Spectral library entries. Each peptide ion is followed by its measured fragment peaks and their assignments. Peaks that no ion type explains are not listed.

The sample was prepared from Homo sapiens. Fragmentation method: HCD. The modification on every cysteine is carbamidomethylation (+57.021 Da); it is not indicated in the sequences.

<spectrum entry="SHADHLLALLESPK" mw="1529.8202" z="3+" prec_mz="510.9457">
<mz>110.071 129.102 130.086 147.112 157.133 185.128 197.103 199.180 225.097 226.154 227.175 244.165 274.613 296.133 298.211 324.129 331.155 331.196 387.697 411.162 423.215 437.215 442.226 460.238 461.185 479.756 480.260 520.225 530.208 548.220 573.323 633.309 653.868 661.303 686.406 739.433 757.443 774.384 845.425 852.515 870.528 958.507 983.603</mz>
<i>111 115 60 124 114 123 50 107 272 70 71 382 321 65 83 102 498 282 241 104 280 69 69 176 45 80 81 279 87 1000 348 74 97 395 411 56 787 63 146 47 480 64 56</i>
<annotation>"imm(H)" "y1-H2O" "y1-NH3" "y1" "int LA-CO" "int LA" "a2" "int LL-CO" "b2" "y2-H2O" "int LL" "y2" "b5^2" "b3" "int LLA" "int HAD" "b6^2" "y3" "b7^2" "b4" "b8^2" "int ADHL" "y4-H2O" "y4" "int HADH" "b9^2" "b9^2+i" "a5" "b5-H2O" "b5" "y5" "a6" "y12^2" "b6" "y6" "y7-H2O" "y7" "b7" "b8" "y8-H2O" "y8" "b9" "y9"</annotation>
</spectrum>
Assignment confidence: firm, 99%

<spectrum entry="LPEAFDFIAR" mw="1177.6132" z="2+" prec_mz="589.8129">
<mz>120.081 175.119 183.149 199.107 201.087 211.143 227.102 246.156 298.139 340.186 359.240 383.228 411.224 506.309 524.268 533.271 560.233 621.335 768.402 839.439 950.472 968.482 1065.539</mz>
<i>61 95 171 246 13 124 363 78 214 71 21 20 29 347 92 1000 60 239 403 761 85 642 207</i>
<annotation>"imm(F)" "y1" "a2" "int PE-CO" "int EA" "b2" "int PE" "y2" "int PEA" "b3" "y3" "a4" "b4" "y4" "y9-H2O^2" "y9^2" "int PEAFD" "y5" "y6" "y7" "y8-H2O" "y8" "y9"</annotation>
</spectrum>
Assignment confidence: firm, 99%

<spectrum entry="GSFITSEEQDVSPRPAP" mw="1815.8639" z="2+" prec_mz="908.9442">
<mz>101.072 120.082 169.098 215.140 244.094 274.120 284.162 292.131 362.209 377.220 405.216 440.264 478.270 488.254 506.264 537.317 575.286 624.350 723.420 838.447 949.480 966.506 1095.551 1206.584 1224.595 1311.624 1394.666 1412.673</mz>
<i>71 666 70 86 55 654 81 411 57 121 106 70 60 70 123 654 62 1000 269 295 56 280 389 50 250 550 52 664</i>
<annotation>"imm(Q)" "imm(F)" "y2-H2O" "int IT" "int QD" "b3-H2O" "y3" "b3" "int FIT" "a4" "b4" "y4" "a5" "b5-H2O" "b5" "y5" "b6-H2O" "y6" "y7" "y8" "y9-NH3" "y9" "y10" "y11-H2O" "y11" "y12" "y13-H2O" "y13"</annotation>
</spectrum>
Assignment confidence: firm, 99%

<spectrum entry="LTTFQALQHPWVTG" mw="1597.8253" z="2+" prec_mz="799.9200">
<mz>159.093 173.129 177.088 187.145 197.129 201.124 215.140 298.177 377.185 383.208 445.246 559.289 591.317 644.342 662.351 678.337 684.352 696.347 703.369 711.883 753.400 762.409 790.919 791.421 807.387 824.409 903.504 937.493 1008.531 1040.555 1118.573 1119.570 1136.595 1283.666 1323.710 1384.718 1422.774</mz>
<i>169 526 555 265 167 361 390 655 166 185 236 525 288 287 693 146 236 401 208 652 224 324 240 313 208 260 219 624 1000 308 153 282 465 335 205 199 153</i>
<annotation>"imm(W)" "int VT-CO" "y2" "a2" "b2-H2O" "int VT" "b2" "b3-H2O" "int TFQ" "int PWV" "b4-H2O" "y5" "b5" "b6-H2O" "b6" "y6-H2O" "y12-NH3^2" "y6" "b12-NH3^2" "b12^2" "b13-H2O^2" "b13^2" "parent-H2O^2" "parent-NH3^2" "y7-NH3" "y7" "b8" "y8" "y9" "b9" "y10-H2O" "y10-NH3" "y10" "y11" "b11" "y12" "b12"</annotation>
</spectrum>
Assignment confidence: good, 90%